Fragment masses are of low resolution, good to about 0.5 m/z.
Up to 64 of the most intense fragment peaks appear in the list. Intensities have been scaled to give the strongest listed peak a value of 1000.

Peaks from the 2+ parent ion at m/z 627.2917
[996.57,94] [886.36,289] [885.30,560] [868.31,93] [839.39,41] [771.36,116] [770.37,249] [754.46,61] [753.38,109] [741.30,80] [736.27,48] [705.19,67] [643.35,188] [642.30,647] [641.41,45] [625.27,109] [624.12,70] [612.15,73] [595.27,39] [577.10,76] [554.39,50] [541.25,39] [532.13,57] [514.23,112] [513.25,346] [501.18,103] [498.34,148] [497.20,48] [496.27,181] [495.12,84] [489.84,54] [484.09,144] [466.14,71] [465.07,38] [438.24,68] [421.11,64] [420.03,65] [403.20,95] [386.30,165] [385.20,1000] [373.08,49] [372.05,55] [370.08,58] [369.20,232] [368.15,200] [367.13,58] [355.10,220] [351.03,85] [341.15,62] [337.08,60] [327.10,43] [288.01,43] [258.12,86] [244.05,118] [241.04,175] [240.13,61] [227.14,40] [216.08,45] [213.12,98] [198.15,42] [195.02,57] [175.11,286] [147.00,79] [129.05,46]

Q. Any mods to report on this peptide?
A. Yes, record phosphorylation on T8.

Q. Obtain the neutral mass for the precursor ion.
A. Mass (neutral) 1252.569 Da, computed as (m/z − 1.00728) × 2.

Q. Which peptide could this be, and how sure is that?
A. IRDQDRNT[+79.9663]R [99%]

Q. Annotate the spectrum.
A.
175.11	y1
258.12	y2-98
367.13	b3-18
368.15	b3-17
372.05	y3-98
385.20	b3
386.30	b3 13C
495.12	b4-18
496.27	b4-17
497.20	b4-17 13C
513.25	b4
514.23	b4 13C
741.30	y5

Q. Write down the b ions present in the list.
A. b3 and b4.

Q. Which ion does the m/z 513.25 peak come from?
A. The ion observed at m/z 513.25 is b4. It represents the first 4 residues (IRDQ), charge 1+.

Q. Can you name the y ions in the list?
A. y1 and y5.